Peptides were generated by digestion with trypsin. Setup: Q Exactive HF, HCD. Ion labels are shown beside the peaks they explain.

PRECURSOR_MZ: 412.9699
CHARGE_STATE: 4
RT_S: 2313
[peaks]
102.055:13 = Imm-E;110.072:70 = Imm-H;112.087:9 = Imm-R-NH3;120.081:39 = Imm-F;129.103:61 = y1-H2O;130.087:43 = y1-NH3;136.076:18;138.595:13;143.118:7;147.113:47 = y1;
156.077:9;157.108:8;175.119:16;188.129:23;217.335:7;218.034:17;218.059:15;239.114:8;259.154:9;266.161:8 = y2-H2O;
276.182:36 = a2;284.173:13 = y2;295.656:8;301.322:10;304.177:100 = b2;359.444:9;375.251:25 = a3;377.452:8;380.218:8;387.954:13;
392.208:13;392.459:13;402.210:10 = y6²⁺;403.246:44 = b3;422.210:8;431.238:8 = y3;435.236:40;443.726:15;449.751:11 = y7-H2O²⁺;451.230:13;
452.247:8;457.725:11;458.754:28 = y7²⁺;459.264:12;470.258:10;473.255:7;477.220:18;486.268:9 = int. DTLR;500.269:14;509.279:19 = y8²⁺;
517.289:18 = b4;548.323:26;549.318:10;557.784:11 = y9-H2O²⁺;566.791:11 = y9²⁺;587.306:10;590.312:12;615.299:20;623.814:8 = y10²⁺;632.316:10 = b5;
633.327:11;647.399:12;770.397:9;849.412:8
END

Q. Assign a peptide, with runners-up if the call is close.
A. RFVNDTLRSEFHK
Confidence in the match: almost certain, 99%
Other possibilities: none close

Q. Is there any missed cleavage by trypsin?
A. 2 missed, following R1 and R8.

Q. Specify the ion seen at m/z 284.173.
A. That peak, m/z 284.173, is y2: the last 2 residues (HK), charge 1+.

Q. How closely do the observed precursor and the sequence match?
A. The calculated m/z is 412.9693, so the error is +1.4 ppm.